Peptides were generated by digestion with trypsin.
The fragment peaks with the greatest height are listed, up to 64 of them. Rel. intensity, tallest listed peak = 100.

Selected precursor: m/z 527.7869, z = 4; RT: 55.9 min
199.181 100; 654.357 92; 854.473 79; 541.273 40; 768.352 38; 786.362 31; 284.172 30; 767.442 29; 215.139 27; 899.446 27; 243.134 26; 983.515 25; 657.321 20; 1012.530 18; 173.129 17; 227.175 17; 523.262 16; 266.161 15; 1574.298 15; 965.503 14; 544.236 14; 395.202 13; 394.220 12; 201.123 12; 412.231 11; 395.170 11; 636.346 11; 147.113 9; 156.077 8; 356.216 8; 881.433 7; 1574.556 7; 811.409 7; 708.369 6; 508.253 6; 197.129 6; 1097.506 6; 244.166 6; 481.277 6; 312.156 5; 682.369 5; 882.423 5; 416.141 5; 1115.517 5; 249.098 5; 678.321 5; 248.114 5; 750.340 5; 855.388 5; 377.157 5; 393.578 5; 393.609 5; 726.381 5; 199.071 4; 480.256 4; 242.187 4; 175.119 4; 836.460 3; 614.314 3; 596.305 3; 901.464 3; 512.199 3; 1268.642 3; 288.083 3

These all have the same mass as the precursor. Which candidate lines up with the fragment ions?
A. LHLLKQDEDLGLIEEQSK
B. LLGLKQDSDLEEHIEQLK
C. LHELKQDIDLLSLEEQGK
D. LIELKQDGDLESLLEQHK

The answer is D, LIELKQDGDLESLLEQHK. Count the b and y ions that match: 1 for A, 3 for B, 1 for C and 12 for D.

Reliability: 99%
Peaks accounted for:
ion	m/z
a(2)	199.181
y(5)	654.357
y(7)	854.473
y(4)	541.273
y(2)	284.172
y(6)	767.442
int IE-CO	215.139
int IE	243.134
y(8)	983.515
b(9)	1012.530
int SL-CO	173.129
b(2)	227.175
y(4)-H2O	523.262
y(2)-H2O	266.161
y(8)-H2O	965.503
y(3)-NH3	395.202
y(3)-H2O	394.220
int SL	201.123
y(3)	412.231
int EQH	395.170
y(5)-H2O	636.346
y(1)	147.113
b(3)	356.216
y(14)-H2O 2+	811.409
int LEQH	508.253
int QDGD	416.141
int EQH-H2O	377.157
int LK	242.187
y(7)-H2O	836.460
y(11)	1268.642
int DGD	288.083